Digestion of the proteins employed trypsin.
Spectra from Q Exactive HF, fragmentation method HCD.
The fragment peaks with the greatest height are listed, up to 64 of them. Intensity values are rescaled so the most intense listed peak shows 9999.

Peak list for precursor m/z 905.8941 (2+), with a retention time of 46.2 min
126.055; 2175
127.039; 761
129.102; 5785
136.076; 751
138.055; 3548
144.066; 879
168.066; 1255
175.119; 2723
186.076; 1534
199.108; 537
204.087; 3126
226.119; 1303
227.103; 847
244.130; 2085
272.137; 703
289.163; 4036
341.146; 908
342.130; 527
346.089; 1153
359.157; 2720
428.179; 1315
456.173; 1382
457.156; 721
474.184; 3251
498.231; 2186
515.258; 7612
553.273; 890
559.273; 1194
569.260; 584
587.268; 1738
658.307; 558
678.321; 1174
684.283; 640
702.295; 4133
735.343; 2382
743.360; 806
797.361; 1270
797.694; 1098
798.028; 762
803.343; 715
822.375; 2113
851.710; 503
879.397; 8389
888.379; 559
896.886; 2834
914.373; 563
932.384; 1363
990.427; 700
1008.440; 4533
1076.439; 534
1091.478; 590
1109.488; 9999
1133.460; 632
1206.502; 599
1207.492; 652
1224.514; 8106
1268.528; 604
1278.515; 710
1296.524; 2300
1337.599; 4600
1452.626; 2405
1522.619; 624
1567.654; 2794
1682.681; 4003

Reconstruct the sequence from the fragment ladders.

The precursor m/z of 905.8941 at charge 2+ translates to a neutral mass of 1809.774 Da.

y ions: C-terminus first, starting mass water plus a proton (19.018):
y1 175.119: +156.101 = R
y2 289.163: +114.044 = N
y4 515.258: +226.095 = a gap, perhaps E + P
y5 678.321: +163.063 = Y
y6 735.343: +57.022 = G
y7 822.375: +87.032 = S
y8 879.397: +57.022 = G
y9 1008.440: +129.043 = E
y10 1109.488: +101.048 = T
y11 1224.514: +115.026 = D
y12 1337.599: +113.085 = L/I
y13 1452.626: +115.027 = D
y14 1567.654: +115.028 = D
y15 1682.681: +115.027 = D
From the final y ion to the full peptide (MH+): 128.10 = K

b series (read from the N-terminus; start 1.007, a proton):
b2 244.130: +243.123 = a gap, perhaps D + K, or R + S
b3 359.157: +115.027 = D
b4 474.184: +115.027 = D
b5 587.268: +113.084 = L/I
b6 702.295: +115.027 = D
b7 803.343: +101.048 = T
b8 932.384: +129.041 = E
b10 1076.439: +144.055 = a gap, perhaps G + S
b11 1133.460: +57.021 = G
b12 1296.524: +163.064 = Y
b14 1522.619: +226.095 = a gap, perhaps E + P
From the last b ion to the whole peptide (MH+ - H2O): 270.15 = a gap, perhaps N + R

The steps fix KDDDLDTEGSGY(226.095 Da)NR, where a mass stands for residues that they leave open. Leu and Ile weigh the same, so both are written L.

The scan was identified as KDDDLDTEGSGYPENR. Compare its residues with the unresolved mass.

226.095 Da is PE, whose residues add up to 226.095.
Peptide mass: 1809.765 Da (calculated).

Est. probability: 0.99
Ion assignments: [(136.076, "imm(Y)"), (175.119, "y_1"), (226.119, "b_2-H2O"), (227.103, "b_2-NH3"), (244.130, "b_2"), (272.137, "y_2-NH3"), (289.163, "y_2"), (341.146, "b_3-H2O"), (342.130, "b_3-NH3"), (346.089, "DDD internal"), (359.157, "b_3"), (456.173, "b_4-H2O"), (457.156, "b_4-NH3"), (474.184, "b_4"), (498.231, "y_4-NH3"), (515.258, "y_4"), (559.273, "a_5"), (569.260, "b_5-H2O"), (587.268, "b_5"), (678.321, "y_5"), (684.283, "b_6-H2O"), (702.295, "b_6"), (735.343, "y_6"), (803.343, "b_7"), (822.375, "y_7"), (879.397, "y_8"), (896.886, "prec-H2O++"), (914.373, "b_8-H2O"), (932.384, "b_8"), (990.427, "y_9-H2O"), (1008.440, "y_9"), (1076.439, "b_10"), (1091.478, "y_10-H2O"), (1109.488, "y_10"), (1133.460, "b_11"), (1206.502, "y_11-H2O"), (1207.492, "y_11-NH3"), (1224.514, "y_11"), (1268.528, "a_12"), (1278.515, "b_12-H2O"), (1296.524, "b_12"), (1337.599, "y_12"), (1452.626, "y_13"), (1522.619, "b_14"), (1567.654, "y_14"), (1682.681, "y_15")]